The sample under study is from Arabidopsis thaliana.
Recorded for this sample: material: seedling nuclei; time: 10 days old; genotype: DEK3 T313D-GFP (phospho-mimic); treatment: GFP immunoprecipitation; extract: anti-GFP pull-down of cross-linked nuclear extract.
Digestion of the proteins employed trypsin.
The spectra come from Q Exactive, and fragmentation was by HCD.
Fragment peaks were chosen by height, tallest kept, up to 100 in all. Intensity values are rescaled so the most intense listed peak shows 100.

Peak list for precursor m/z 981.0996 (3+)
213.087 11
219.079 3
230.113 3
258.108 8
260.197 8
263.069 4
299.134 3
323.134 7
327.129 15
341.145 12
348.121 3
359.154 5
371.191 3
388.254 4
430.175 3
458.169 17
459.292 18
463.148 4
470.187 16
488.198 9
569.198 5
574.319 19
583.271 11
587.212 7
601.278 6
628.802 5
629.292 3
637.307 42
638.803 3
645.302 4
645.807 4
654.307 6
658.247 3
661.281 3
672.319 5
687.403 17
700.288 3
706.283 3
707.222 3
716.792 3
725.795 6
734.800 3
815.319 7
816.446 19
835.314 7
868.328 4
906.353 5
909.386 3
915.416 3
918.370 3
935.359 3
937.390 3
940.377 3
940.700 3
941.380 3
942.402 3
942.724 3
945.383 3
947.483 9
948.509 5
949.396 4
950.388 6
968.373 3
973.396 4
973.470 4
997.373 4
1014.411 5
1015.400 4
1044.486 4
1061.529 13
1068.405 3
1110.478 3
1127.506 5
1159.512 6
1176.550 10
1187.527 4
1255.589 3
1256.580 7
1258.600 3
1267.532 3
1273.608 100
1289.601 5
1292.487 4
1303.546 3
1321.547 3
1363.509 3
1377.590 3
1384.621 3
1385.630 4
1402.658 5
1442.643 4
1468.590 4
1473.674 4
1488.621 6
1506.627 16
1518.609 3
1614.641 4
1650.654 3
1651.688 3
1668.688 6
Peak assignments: y2 = 260.197 | y3 = 388.254 | y4 = 459.292 | y5 = 574.319 | y6 = 687.403 | y7 = 816.446 | y8 = 947.483 | y9 = 1061.529 | y10 = 1176.550 | y11 = 1273.608 | y11++ = 637.307 | y12 = 1402.658 | y13 = 1473.674 | b3 = 359.154 | b4 = 488.198 | b5 = 601.278 | b6 = 672.319 | b10 = 1321.547 | b10++ = 661.281 | b11 = 1468.590 | b11++ = 734.800 | b13 = 1668.688 | y9-NH3 = 1044.486 | y10-NH3 = 1159.512 | y11-H2O = 1255.589 | y11-NH3 = 1256.580 | y11-NH3++ = 628.802 | y12-H2O = 1384.621 | y12-NH3 = 1385.630 | b2-H2O = 213.087 | b3-H2O = 341.145 | b4-H2O = 470.187 | b5-H2O = 583.271 | b6-H2O = 654.307 | b10-H2O = 1303.546 | b11-H2O++ = 725.795 | b13-H2O = 1650.654 | int M(ox)A = 219.079 | int TQ = 230.113 | int QE = 258.108 | int DM(ox) = 263.069 | int PDN = 327.129 | int M(ox)AE = 348.121 | int QEL = 371.191 | int PDNM = 458.169 | int EDM(ox)A = 463.148 | int PDNME = 587.212
Best candidate: ETQELAK(hex)DEDM(ox)AEPDNMEIDAQIK
Confidence: 85%
Next best: anything else (15%)
Precursor error: +1.0 ppm
Intensity explained: 69%
Bond coverage: 17 of 23
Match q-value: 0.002
Precursor neutral mass: 2940.277 Da
Order taken from the database: E1-Q3, K7-D10, I23-K24